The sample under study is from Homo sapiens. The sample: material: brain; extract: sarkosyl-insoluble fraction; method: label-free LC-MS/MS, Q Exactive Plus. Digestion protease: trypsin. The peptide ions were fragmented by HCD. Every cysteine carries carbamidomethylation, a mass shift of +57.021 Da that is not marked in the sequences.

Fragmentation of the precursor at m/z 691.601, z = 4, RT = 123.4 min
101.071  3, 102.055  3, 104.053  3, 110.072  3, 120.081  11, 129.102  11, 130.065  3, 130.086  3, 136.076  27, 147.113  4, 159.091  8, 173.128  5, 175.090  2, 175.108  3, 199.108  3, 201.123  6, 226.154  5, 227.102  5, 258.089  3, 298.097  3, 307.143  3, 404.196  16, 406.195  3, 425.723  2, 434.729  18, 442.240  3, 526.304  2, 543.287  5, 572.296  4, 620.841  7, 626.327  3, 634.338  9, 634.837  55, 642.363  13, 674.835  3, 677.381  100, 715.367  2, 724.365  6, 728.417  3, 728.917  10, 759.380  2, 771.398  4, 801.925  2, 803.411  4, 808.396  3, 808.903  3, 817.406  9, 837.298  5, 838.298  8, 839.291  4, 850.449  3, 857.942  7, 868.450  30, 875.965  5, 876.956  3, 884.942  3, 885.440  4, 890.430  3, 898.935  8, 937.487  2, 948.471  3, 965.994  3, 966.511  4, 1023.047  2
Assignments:
ion	m/z
y1 +K	147.113
y4 +GTH	442.240
y5 +T	543.287
y7 +EV	771.398
y8 +P	868.450
y8++	434.729
b2 +VT	201.123
b12++	674.835
b13++ +V	724.365
b14++ +W	817.406
b15++ +Y	898.935
b16++ +V	948.471
y1-H2O	129.102
y1-NH3	130.086
y8-H2O++	425.723
b13-H2O++	715.367
b14-H2O++	808.396
b15-NH3++	890.430
a2	173.128
Imm-E	102.055
Imm-H	110.072
Imm-F	120.081
Imm-Y	136.076
Imm-W	159.091
b14-H2O++ isotope	808.903
Call: VTANNDKNRTFSVWYVPEVTGTHK
Probability: 0.90
Formula: C123H187N35O38
Calculated monoisotopic mass: 2762.3776 Da
Backbone bonds with an ion: 10 of 23
Source protein: Filamin-A (FLNA, P21333)
Location: 332-355
Protein's organism: Homo sapiens
Neutral mass: 2762.375 Da